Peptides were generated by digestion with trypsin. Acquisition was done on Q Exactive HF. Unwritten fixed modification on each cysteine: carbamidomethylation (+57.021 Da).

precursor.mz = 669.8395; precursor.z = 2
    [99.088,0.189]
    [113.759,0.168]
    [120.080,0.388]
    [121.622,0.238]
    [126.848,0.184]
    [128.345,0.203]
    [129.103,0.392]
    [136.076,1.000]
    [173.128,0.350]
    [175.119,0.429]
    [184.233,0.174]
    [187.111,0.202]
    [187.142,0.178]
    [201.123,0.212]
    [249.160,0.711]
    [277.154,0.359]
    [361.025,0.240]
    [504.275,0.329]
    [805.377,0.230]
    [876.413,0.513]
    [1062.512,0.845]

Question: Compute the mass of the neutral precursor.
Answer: 1337.664 Da; that is (m/z − 1.00728) times 2.

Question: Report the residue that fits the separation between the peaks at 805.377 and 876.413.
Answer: The gap comes to 71.036. The residue that fits is alanine (A), residue mass 71.037.

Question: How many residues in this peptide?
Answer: 11 residues.

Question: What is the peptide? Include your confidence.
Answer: IYSVAWDDTIR (prob. 0.99)

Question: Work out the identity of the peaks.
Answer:
mz,ion
136.076,imm Y
175.119,y1
249.160,a2
277.154,b2
504.275,y4
805.377,y6
876.413,y7
1062.512,y9

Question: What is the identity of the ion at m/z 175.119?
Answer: m/z 175.119 is labelled y1, which refers to the last residue (R), charge 1+.

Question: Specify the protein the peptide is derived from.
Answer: Integral membrane bound transporter domain-containing protein (ASPBRDRAFT_117004, A0A1L9UUZ8), residues 363 to 373.

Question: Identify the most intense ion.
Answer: m/z 136.076 is identified as imm Y, representing the immonium ion of tyrosine.